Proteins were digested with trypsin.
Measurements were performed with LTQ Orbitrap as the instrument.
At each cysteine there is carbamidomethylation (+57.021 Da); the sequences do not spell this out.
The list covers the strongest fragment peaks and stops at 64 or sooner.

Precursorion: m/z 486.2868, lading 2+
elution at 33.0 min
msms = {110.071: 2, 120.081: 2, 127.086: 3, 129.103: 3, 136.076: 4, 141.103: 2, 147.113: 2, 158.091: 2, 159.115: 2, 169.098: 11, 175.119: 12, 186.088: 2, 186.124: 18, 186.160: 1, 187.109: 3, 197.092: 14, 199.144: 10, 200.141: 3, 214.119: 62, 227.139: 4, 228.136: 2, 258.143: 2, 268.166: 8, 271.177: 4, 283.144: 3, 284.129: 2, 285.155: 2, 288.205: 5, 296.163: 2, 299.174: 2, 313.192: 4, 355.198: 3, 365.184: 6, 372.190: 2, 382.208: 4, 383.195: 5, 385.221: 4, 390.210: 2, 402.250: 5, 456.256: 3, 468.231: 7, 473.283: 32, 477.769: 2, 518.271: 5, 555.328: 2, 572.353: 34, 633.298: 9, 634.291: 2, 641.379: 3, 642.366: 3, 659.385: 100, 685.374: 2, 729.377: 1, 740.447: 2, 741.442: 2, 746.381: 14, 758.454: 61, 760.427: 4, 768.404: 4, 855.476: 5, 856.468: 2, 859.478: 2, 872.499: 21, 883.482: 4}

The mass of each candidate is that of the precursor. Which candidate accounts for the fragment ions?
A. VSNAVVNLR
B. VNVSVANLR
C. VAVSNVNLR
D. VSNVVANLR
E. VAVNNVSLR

B: VNVSVANLR.

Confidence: 99%
Fragment matches:
158.091,y1-NH3+
159.115,int. VS-CO
169.098,int. VS-H2O
175.119,y1+
186.088,int. AN
186.124,a2+
187.109,int. VS
197.092,b2-NH3+
200.141,int. NL-CO
214.119,b2+
228.136,int. NL
258.143,int. SVA
271.177,y2-NH3+
285.155,int. VAN
288.205,y2+
296.163,b3-NH3+
299.174,int. ANL
313.192,b3+
372.190,int. SVAN
382.208,b4-H2O+
383.195,b4-NH3+
385.221,y3-NH3+
402.250,y3+
456.256,y4-NH3+
473.283,y4+
477.769,parent-NH3++
555.328,y5-NH3+
572.353,y5+
641.379,y6-H2O+
642.366,y6-NH3+
659.385,y6+
740.447,y7-H2O+
758.454,y7+
855.476,y8-NH3+
872.499,y8+